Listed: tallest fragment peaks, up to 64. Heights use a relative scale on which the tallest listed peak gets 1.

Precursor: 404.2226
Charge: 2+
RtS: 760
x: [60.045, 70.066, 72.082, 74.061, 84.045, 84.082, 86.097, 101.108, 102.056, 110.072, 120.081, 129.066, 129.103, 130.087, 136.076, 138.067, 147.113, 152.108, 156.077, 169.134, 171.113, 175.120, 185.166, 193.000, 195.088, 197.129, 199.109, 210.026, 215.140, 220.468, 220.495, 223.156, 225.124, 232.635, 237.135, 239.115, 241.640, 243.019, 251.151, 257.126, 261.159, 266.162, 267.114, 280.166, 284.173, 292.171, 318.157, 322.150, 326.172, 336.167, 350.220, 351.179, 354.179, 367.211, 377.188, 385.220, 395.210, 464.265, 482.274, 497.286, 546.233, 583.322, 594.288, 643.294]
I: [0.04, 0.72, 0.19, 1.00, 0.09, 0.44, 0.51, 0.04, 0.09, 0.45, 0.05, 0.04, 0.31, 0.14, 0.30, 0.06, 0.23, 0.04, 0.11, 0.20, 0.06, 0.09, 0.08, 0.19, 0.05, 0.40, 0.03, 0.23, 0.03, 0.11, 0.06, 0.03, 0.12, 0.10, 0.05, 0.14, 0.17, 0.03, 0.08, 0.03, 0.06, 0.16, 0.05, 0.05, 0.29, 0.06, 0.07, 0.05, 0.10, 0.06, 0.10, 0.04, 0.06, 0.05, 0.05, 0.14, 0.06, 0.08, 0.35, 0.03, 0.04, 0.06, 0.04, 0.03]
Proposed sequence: [Gln->pyro-Glu]-QLTPTHK
Posterior probability: 0.99
Elemental formula: C36H58N10O11
Precursor error: +2.5 ppm
Backbone bonds with an ion: 5 of 6
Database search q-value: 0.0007
Species: Plasmodium falciparum
Precursor neutral mass: 806.431 Da
Residues whose order the peaks leave open: Q1-L2
Matched peaks: [(147.113, "y1"), (284.173, "y2"), (385.220, "y3"), (482.274, "y4"), (241.640, "y4^2"), (583.322, "y5"), (225.124, "b2"), (326.172, "b3"), (129.103, "y1-18"), (130.087, "y1-17"), (266.162, "y2-18"), (367.211, "y3-18"), (464.265, "y4-18"), (232.635, "y4-18^2"), (84.045, "a1"), (197.129, "a2"), (171.113, "int. TP-28"), (199.109, "int. TP"), (215.140, "int. LT"), (239.115, "int. TH"), (318.157, "int. PTH-18"), (336.167, "int. PTH"), (70.066, "imm. P"), (74.061, "imm. T"), (84.082, "imm. K-17"), (86.097, "imm. L/I"), (101.108, "imm. K"), (110.072, "imm. H")]

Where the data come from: The sample was sourced from Plasmodium falciparum 3D7. The protease here was trypsin. MS instrument: Q Exactive HF | fragmentation: HCD.